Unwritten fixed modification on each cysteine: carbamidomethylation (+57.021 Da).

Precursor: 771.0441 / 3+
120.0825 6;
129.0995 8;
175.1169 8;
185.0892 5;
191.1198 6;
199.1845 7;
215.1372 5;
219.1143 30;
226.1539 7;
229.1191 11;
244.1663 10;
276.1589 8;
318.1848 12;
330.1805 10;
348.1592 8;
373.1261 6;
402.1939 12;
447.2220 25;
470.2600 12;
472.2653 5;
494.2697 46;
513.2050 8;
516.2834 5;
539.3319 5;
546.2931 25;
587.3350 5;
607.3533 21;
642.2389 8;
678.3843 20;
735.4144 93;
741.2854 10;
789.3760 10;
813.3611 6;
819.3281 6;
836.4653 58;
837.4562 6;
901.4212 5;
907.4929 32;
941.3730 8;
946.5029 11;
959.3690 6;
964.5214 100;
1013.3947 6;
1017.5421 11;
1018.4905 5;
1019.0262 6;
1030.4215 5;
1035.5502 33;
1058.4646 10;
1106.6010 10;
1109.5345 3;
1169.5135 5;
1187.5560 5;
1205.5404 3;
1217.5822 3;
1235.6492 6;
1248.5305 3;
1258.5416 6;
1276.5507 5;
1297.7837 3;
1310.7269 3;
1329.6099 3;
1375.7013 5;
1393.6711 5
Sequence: AFVEVNEEGTEAAGATGAIFATR
Assignment confidence: very high, 99%
Mods: none
Molecular formula: C100H155N27O36
Calculated mass: 2310.1128 Da
Precursor error: -1.0 ppm
Matched intensity: 73%
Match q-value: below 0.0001
Precursor neutral mass: 2310.110 Da
Stretches of unproven order: A1-F2, N6-E7, E8-T10, F20-T22
Annotation:
964.5214 → y10
735.4144 → y7
836.4653 → y8
494.2697 → y4
1035.5502 → y11
907.4929 → y9
219.1143 → b2
447.2220 → b4
546.2931 → b5
607.3533 → y5
678.3843 → y6
318.1848 → b3
229.1191 → internal VE
1017.5421 → y11-18
946.5029 → y10-18
789.3760 → b7
1106.6010 → y12
1058.4646 → b10-18
330.1805 → y3-17
175.1169 → y1
120.0825 → immonium F
191.1198 → a2
1235.6492 → y13
1258.5416 → b12-18
1276.5507 → b12
1375.7013 → y15-18
1205.5404 → b11
1329.6099 → b13-18

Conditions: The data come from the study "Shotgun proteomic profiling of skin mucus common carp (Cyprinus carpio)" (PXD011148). Species sampled: Cyprinus carpio. Mucus solubilized in urea/thiourea/CHAPS lysis buffer, sonicated; 1D SDS-PAGE, silver staining, in-gel trypsin digestion; nano-LC on a 25 cm PepMap C18 column, TripleTOF 5600+ with IDA library runs and SWATH quantification. Sample details: material: skin mucus; treatment: Ichthyophthirius multifiliis exposure by cohabitation; time: 9 days post-exposure; group: exposed 9 days. For digestion, trypsin was used. Note that the instrument was TripleTOF 5600.